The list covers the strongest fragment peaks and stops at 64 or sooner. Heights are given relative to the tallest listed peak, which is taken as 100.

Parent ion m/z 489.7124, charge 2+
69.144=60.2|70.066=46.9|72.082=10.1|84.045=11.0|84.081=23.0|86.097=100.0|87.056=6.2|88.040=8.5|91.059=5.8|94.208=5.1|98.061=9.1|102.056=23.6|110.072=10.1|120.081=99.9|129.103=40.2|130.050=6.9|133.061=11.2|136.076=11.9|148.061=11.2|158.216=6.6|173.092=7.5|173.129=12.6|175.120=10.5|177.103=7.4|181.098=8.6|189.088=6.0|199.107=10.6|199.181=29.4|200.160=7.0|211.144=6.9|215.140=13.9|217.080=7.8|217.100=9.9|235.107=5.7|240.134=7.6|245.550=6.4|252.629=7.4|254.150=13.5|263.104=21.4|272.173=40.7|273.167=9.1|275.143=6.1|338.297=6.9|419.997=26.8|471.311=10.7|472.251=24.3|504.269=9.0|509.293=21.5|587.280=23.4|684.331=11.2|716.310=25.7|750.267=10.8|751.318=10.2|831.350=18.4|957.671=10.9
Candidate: FDEDAEPR 99%
Elemental formula: C41H59N11O17; Error: +1.2 ppm; Explained intensity: 34%; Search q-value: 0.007; Protein: 45 kDa calcium-binding protein (SDF4, Q9BRK5); Position in protein: 90-97; Measured neutral mass: 977.410 Da; Order not fixed by the main ion series: A5-E6
Matched peaks:
mz,ion
120.081,immonium F
70.066,immonium P
272.173,y2
472.251,y4
102.056,immonium E
587.280,y5
263.104,b2
831.350,y7
84.045,immonium E-18
175.120,y1
88.040,immonium D
235.107,a2

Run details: Sampled organism(s): Homo sapiens. Protease digestion: not performed. Spectrometer: Q Exactive.